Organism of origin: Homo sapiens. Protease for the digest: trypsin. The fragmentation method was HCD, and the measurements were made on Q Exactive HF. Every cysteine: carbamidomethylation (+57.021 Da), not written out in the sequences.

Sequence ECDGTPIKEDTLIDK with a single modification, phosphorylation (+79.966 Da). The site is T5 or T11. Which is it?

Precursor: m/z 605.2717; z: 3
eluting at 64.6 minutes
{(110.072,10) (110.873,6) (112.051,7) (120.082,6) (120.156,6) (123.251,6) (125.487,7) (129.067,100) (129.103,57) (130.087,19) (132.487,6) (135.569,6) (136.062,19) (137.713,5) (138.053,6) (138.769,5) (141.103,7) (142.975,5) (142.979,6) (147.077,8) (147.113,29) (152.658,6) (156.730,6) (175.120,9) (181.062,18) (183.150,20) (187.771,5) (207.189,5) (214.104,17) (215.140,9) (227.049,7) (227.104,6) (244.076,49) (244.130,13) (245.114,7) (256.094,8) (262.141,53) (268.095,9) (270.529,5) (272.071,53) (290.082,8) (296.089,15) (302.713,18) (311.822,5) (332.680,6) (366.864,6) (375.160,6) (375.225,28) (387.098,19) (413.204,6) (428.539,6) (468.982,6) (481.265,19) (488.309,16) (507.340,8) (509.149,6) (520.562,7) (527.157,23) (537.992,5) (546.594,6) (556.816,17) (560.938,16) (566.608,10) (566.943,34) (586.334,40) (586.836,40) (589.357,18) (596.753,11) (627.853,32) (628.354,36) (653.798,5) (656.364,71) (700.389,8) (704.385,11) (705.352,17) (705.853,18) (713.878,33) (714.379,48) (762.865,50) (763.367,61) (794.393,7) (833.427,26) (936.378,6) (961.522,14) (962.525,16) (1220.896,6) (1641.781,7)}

The site is T5, that is, ECDGT(ph)PIKEDTLIDK. Modification at T5 explains y8++ at 481.265, y10++ at 586.334 and y7+ at 833.427; modification at T11 does not.

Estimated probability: 99%
Peaks accounted for: y1+ (147.11); y2+ (262.14); y3+ (375.23); y4+ (488.31); y5+ (589.36); y6+ (704.39); y7+ (833.43); y8+ (961.52); y8++ (481.27); y10++ (586.33); y12++ (705.35); y13++ (762.87); b2+ (290.08); y1-H2O+ (129.10); y1-NH3+ (130.09); y2-H2O+ (244.13); y2-NH3+ (245.11); y11-H3PO4++ (627.85); y12-H3PO4++ (656.36); y13-H3PO4++ (713.88); b2-H2O+ (272.07); b3-H2O+ (387.10); y10++ iso1 (586.84); y11-H3PO4++ iso1 (628.35); y12++ iso1 (705.85); y13-H3PO4++ iso1 (714.38); y13++ iso1 (763.37); y8+ iso1 (962.53)